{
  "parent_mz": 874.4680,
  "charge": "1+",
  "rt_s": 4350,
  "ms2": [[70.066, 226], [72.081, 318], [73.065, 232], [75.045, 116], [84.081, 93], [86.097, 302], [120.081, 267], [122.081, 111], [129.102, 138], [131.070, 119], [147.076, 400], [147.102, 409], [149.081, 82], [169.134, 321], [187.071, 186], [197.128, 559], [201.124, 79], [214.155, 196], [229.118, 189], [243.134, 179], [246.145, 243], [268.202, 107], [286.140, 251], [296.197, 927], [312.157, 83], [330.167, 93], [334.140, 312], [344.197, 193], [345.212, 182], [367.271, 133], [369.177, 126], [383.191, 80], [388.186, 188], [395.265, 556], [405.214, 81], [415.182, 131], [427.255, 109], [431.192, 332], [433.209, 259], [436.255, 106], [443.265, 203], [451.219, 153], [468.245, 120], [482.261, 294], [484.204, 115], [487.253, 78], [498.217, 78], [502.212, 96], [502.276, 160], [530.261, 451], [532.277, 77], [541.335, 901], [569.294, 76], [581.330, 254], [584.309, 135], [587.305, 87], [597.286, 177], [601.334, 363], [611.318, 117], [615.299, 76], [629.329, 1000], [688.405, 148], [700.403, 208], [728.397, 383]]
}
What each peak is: 147.076 (y1) | 246.145 (y2) | 345.212 (y3) | 541.335 (y5) | 688.405 (y6) | 187.071 (b2) | 334.140 (b3) | 431.192 (b4) | 530.261 (b5) | 629.329 (b6) | 728.397 (b7) | 427.255 (y4-NH3) | 611.318 (b6-H2O) | 601.334 (a6) | 700.403 (a7) | 296.197 (internal PVV) | 344.197 (internal FPV) | 395.265 (internal PVVV) | 443.265 (internal FPVV) | 70.066 (P immonium) | 72.081 (V immonium) | 120.081 (F immonium)
Best hit: GEFPVVVQ 99%
Modified residues: none
Elemental formula: C41H63N9O12
Mass error: +1.3 ppm
Intensity explained: 54%
Backbone bonds with an ion: 6 of 7
Taxon: Homo sapiens
Observed mass: 873.461 Da
Another precursor seems to contribute: GEVESIEL/1 at m/z 875.44, with 286.140 (b3) | 415.182 (b4) | 502.212 (b5) | 615.299 (b6)

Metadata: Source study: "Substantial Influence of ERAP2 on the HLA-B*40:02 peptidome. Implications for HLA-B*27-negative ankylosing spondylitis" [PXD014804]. Sampled organism(s): Homo sapiens. Sample conditions: strain: HMy2.C1R transfected with HLA-B*40:02; material: B lymphoblastoid cells; extract: HLA class I-bound peptides (W6/32 immunoaffinity, acid elution). Sample preparation did not include digestion with a protease. Recorded with HCD fragmentation (instrument: Q Exactive).